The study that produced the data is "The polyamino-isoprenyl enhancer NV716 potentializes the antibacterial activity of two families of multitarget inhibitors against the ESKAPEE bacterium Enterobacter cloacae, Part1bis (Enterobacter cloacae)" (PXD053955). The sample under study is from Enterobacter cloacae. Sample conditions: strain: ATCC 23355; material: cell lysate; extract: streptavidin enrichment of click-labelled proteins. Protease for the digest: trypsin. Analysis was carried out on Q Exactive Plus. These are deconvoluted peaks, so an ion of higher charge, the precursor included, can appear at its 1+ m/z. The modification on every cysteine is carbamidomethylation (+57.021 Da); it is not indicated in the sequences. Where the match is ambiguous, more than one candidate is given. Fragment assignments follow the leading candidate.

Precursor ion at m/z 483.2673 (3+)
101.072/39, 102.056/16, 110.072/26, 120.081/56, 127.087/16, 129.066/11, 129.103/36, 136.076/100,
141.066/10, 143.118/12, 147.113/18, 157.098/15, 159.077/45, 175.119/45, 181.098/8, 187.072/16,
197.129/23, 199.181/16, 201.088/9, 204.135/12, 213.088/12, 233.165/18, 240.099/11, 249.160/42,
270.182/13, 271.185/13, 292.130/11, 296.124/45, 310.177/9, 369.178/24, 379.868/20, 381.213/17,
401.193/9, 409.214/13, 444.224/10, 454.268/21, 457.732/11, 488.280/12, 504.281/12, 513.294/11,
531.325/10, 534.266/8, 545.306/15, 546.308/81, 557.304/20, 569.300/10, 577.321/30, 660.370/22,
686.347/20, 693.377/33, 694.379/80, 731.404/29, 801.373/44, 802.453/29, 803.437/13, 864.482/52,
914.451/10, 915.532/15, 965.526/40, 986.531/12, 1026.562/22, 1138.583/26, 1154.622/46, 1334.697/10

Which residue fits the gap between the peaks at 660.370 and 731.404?
Difference 71.034, in line with alanine (A) (residue mass 71.037).

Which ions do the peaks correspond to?
imm. Q: 101.07
imm. E: 102.06
imm. Y: 136.08
y_1: 175.12
a_2: 249.16
y_9-H2O++: 513.29
y_4: 531.33
y_10-H2O++: 577.32
y_5: 660.37
y_6: 731.40
y_7: 802.45
y_8: 915.53
y_9-NH3: 1026.56
y_10-NH3: 1154.62
y_11: 1334.70

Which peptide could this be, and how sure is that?
LYQQLAAELKDR [very high]

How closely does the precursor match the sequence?
The m/z calculates to 483.2683, so the error is -2.1 ppm.